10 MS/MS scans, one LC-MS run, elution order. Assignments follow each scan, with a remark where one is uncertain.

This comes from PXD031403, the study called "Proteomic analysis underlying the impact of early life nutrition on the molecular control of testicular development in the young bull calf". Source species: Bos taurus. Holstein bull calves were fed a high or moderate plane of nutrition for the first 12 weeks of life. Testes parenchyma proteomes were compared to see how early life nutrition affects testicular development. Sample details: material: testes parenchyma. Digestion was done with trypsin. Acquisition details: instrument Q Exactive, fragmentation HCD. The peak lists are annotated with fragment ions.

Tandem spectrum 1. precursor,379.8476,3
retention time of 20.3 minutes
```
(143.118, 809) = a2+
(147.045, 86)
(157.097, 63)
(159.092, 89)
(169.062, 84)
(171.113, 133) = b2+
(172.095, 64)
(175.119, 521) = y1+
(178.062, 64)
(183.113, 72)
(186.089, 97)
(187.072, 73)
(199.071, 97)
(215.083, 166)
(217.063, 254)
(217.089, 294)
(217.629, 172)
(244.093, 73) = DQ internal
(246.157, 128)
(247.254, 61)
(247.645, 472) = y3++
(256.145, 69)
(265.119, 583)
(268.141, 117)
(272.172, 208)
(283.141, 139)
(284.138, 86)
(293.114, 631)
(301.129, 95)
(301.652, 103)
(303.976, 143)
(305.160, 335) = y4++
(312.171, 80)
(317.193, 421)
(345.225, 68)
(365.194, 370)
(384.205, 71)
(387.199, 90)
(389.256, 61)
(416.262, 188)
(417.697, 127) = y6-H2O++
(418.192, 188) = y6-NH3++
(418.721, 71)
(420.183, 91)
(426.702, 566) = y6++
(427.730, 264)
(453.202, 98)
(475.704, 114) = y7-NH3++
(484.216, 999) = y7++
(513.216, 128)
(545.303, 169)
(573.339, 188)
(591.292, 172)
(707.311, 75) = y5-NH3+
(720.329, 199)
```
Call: GLDQDDYRR
Assignment confidence: 99%
Runners-up: none found
Molecular formula: C46H72N16O18
Bond coverage: 5 of 8
Measured neutral mass: 1136.521 Da

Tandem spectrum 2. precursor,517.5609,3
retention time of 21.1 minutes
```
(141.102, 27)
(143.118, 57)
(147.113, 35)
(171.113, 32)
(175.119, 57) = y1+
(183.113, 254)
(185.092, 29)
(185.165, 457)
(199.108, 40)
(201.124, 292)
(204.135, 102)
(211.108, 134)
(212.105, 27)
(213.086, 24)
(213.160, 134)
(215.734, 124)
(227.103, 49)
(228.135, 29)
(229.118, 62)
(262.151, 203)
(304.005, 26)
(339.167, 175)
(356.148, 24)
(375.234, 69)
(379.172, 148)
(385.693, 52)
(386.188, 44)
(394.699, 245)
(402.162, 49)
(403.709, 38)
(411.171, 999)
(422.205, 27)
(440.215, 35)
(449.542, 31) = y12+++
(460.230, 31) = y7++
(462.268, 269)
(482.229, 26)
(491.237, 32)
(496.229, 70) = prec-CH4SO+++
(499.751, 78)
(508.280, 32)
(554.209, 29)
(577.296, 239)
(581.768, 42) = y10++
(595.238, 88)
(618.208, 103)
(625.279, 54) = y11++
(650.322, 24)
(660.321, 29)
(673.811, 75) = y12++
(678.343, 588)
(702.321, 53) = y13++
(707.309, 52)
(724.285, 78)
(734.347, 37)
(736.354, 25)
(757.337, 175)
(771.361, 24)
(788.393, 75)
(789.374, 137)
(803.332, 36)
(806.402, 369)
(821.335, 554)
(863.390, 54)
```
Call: M[Oxidation]GPSGGEGLEC[Carbamidomethyl]ERR
Assignment confidence: 90%
Runners-up: none found
Molecular formula: C59H99N21O24S2
Bond coverage: 6 of 13
Measured neutral mass: 1549.661 Da
Probable second peptide in the scan: EVQTDSISR (2+), giving b2+ 229.118, y2+ 262.151, y3+ 375.234, y4+ 462.268, y5+ 577.296, y6+ 678.343, y7+ 806.402

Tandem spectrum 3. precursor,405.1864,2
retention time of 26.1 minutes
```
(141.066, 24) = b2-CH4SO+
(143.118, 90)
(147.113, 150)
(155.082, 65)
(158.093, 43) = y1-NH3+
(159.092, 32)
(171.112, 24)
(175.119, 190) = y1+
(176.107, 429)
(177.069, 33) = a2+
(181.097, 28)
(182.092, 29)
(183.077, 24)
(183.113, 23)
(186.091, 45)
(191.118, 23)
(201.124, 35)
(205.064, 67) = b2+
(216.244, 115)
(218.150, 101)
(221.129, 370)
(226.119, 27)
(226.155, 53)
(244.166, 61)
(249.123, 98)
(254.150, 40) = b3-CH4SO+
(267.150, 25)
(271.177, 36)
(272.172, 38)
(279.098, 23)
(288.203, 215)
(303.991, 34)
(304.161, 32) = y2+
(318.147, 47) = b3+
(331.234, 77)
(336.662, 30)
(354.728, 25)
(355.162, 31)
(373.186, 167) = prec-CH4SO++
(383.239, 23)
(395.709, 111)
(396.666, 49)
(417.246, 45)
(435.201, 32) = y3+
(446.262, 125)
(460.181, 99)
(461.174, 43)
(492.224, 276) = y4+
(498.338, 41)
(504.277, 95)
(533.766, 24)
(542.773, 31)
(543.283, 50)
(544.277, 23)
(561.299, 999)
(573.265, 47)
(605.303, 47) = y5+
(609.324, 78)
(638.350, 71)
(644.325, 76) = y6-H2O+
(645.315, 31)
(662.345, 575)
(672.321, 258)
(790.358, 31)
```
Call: M[Oxidation]GLGMER
Assignment confidence: 90%
Runners-up: none found
Molecular formula: C31H56N10O11S2
Bond coverage: 5 of 6
Measured neutral mass: 808.358 Da

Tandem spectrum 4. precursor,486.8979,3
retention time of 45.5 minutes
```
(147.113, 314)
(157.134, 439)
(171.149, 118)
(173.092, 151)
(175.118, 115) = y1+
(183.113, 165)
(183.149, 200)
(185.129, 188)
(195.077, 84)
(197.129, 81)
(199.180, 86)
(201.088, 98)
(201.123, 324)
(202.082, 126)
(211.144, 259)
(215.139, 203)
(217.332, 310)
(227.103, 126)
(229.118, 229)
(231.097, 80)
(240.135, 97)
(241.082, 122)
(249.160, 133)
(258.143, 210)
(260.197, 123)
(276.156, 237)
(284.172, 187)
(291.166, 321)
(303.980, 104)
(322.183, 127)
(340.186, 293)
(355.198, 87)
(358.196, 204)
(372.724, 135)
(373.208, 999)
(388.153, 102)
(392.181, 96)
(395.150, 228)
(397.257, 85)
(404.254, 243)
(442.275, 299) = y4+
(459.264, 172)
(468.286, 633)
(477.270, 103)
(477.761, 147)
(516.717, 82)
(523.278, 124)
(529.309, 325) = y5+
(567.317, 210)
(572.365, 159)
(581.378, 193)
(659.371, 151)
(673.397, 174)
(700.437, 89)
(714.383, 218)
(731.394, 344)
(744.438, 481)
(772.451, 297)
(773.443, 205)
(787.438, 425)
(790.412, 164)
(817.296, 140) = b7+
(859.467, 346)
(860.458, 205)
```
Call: GDAHEC[Carbamidomethyl]FISPVAR
Assignment confidence: 90%
Runners-up: none found
Molecular formula: C62H95N19O20S
Bond coverage: 4 of 12
Measured neutral mass: 1457.672 Da
Probable second peptide in the scan: EEFYIGSK (2+), giving y1+ 147.113, y3+ 291.166, y4+ 404.254, y5+ 567.317, y6+ 714.383

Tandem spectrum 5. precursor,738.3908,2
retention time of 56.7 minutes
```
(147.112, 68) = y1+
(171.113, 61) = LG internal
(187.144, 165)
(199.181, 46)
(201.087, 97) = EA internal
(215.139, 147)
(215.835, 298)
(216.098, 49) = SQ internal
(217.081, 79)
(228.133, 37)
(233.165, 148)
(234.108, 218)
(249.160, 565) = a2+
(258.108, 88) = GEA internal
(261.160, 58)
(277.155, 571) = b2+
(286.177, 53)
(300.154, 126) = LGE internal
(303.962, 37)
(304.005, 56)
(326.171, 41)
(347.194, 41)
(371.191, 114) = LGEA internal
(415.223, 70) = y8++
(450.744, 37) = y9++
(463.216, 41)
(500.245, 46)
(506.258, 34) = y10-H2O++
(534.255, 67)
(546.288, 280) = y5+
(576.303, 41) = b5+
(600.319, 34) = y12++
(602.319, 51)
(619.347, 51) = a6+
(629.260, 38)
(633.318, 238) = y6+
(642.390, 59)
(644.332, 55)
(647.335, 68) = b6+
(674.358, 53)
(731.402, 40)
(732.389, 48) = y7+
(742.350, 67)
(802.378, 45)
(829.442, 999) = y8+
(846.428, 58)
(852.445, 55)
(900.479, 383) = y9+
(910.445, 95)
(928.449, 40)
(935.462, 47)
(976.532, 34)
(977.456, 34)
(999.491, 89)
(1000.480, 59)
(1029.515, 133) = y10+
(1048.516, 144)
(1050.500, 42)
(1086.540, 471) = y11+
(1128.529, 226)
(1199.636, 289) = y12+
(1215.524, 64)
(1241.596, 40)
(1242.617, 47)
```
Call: YLLGEAPVSPSSQK
Assignment confidence: 99%
Runners-up: none found
Molecular formula: C66H106N16O22
Bond coverage: 9 of 13
Measured neutral mass: 1474.767 Da

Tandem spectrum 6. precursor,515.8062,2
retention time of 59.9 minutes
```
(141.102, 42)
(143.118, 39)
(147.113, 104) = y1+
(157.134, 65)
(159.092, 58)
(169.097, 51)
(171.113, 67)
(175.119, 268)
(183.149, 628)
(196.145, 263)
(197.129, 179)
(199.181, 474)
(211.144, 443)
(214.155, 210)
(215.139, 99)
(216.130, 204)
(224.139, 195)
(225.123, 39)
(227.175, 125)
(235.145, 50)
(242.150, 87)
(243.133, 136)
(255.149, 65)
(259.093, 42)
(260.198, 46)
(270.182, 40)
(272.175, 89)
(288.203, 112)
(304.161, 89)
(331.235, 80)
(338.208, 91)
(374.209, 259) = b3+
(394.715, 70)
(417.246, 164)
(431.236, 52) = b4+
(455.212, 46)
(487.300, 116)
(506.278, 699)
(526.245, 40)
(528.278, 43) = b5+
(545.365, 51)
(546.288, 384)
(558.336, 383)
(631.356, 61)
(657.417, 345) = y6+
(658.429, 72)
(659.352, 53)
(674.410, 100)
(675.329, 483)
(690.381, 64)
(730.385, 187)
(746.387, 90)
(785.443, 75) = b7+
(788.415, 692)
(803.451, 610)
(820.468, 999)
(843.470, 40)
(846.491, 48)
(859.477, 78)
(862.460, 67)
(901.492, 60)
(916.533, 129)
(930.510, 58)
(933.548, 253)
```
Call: YLPGPTRVK
Assignment confidence: 65%
Runners-up: other 35%
Measured neutral mass: 1029.598 Da

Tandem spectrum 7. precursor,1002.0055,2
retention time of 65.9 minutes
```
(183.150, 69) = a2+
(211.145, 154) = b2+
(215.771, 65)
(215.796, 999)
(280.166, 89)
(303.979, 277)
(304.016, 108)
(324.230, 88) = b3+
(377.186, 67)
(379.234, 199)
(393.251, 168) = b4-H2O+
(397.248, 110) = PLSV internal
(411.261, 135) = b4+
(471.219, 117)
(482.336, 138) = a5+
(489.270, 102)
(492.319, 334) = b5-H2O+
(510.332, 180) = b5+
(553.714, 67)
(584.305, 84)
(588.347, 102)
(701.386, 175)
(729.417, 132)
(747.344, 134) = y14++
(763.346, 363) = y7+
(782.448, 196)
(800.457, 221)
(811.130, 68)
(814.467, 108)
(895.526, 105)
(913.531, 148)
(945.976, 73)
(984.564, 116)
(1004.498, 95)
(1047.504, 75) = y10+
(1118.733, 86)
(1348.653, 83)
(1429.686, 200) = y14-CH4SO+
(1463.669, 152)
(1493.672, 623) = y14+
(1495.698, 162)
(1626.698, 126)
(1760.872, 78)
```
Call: IPLSVPM[Oxidation]TTNGLPESTDSK
Assignment confidence: 90%
Runners-up: none found
Molecular formula: C85H143N21O32S
Bond coverage: 6 of 18
Measured neutral mass: 2001.996 Da

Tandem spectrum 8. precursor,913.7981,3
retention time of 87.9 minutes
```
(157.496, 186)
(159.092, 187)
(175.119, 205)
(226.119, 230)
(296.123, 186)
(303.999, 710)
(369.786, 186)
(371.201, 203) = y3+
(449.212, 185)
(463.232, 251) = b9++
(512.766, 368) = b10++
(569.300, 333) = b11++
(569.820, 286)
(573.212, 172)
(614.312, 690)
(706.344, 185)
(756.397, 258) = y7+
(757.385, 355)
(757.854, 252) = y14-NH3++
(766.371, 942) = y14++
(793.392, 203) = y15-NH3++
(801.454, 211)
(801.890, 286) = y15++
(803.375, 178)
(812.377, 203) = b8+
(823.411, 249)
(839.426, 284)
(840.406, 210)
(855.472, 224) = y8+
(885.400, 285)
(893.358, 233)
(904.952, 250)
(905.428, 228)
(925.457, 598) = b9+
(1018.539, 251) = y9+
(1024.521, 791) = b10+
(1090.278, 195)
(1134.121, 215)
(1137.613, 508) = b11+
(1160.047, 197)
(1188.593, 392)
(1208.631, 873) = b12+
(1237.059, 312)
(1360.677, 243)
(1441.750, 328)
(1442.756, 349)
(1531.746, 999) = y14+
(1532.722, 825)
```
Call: IGC[Carbamidomethyl]HGSSLLVLAPSEAEYVNSLASHK
Assignment confidence: 90%
Runners-up: none found
Molecular formula: C119H191N33O39S
Bond coverage: 9 of 25
Measured neutral mass: 2738.372 Da

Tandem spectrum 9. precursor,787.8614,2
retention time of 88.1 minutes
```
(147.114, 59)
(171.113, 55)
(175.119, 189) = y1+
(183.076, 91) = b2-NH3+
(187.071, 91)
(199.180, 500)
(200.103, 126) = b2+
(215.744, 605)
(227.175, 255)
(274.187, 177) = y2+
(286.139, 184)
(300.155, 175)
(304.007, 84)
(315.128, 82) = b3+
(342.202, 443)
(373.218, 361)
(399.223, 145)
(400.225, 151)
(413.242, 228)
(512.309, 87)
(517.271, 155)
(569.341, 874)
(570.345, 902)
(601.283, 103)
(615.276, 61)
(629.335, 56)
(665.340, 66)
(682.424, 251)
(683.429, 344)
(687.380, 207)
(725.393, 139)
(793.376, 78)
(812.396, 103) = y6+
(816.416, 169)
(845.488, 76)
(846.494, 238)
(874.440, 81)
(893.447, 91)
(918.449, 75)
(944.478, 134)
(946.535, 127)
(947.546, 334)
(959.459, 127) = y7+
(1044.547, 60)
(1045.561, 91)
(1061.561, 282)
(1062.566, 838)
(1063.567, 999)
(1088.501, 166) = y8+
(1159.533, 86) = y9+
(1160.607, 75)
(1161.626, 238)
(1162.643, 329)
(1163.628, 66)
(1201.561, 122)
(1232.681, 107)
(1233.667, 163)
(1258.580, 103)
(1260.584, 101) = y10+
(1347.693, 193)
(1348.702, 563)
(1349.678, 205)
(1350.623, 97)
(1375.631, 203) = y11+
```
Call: AQDTAEFFFEDVR
Assignment confidence: 90%
Runners-up: none found
Molecular formula: C71H99N17O24
Bond coverage: 8 of 12
Measured neutral mass: 1573.708 Da
Probable second peptide in the scan: LLDAVDTYIPVPTR (2+), giving b2+ 227.175, b3+ 342.202, y3+ 373.218, b5+ 512.309, y5+ 569.341, y6+ 682.424, y7+ 845.488, y8+ 946.535, y9+ 1061.561

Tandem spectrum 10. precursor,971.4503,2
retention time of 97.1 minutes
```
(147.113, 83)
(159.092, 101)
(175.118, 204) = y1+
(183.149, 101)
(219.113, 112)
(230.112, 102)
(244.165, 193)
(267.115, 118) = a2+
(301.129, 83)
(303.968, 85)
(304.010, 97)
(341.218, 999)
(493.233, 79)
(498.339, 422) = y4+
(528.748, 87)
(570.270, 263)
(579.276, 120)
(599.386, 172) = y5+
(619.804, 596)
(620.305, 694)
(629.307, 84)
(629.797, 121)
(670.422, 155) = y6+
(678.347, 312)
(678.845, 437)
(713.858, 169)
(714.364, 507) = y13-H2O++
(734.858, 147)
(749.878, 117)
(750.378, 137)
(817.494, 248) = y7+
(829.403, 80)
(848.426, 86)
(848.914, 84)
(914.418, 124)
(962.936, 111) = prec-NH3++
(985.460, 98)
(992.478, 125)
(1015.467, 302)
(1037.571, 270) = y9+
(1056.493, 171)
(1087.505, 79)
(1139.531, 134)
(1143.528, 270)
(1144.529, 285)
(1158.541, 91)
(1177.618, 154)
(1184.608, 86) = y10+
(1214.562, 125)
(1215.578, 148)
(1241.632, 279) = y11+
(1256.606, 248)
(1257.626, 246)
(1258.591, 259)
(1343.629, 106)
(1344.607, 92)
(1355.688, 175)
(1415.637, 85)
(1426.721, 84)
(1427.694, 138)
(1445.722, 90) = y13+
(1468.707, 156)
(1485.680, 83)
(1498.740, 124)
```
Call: YMDSGFGM[Oxidation]GYFATPLIR
Assignment confidence: 99%
Runners-up: none found
Molecular formula: C89H128N20O25S2
Bond coverage: 9 of 16
Measured neutral mass: 1940.886 Da